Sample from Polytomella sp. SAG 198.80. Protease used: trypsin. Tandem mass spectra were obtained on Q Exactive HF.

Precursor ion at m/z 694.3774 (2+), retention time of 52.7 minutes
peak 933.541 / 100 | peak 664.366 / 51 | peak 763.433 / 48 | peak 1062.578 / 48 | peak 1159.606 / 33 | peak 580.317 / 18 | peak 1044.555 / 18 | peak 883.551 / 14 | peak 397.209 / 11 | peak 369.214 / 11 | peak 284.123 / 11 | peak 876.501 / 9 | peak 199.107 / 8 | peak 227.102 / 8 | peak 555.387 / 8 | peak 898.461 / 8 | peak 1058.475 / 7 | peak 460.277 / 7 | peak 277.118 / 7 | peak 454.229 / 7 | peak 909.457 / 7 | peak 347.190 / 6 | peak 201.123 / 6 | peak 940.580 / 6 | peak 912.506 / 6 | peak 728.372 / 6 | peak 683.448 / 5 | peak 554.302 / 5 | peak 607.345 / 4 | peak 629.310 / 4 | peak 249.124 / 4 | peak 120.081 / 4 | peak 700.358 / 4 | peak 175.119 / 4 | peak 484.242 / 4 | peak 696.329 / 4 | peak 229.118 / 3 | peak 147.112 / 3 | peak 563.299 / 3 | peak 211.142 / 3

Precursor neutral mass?
By the relation M = (m/z − 1.00728) × 2, M is 1386.740 Da.

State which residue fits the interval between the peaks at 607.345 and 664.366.
The peaks are 57.021 apart, matching glycine (G) with residue mass 57.021.

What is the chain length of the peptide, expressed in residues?
The peptide has 13 residues.

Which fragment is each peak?
147.11 [y1+], 347.19 [y3+], 460.28 [y4+], 607.35 [y5+], 664.37 [y6+], 763.43 [y7+], 933.54 [y9+], 1062.58 [y10+], 580.32 [y11++], 229.12 [b2+], 1044.56 [y10-H2O+], 201.12 [a2+], 199.11 [PE-CO internal], 227.10 [PE internal], 284.12 [PEG internal], 397.21 [PEGL internal], 120.08 [Imm-F]

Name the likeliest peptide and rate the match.
IDPEGLVGFLAEK [99%]

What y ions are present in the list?
y1, y3, y4, y5, y6, y7, y9, y10 and y11.

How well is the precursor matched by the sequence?
Error +0.6 ppm vs. calculated m/z 694.3770.

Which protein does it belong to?
Uncharacterized protein (PPAR00522_LOCUS6965, A0A7S0UZT2, Polytomella parva), residues 130 to 142.

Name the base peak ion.
The ion y9+ accounts for m/z 933.541: the last 9 residues (GLVGFLAEK), charge 1+.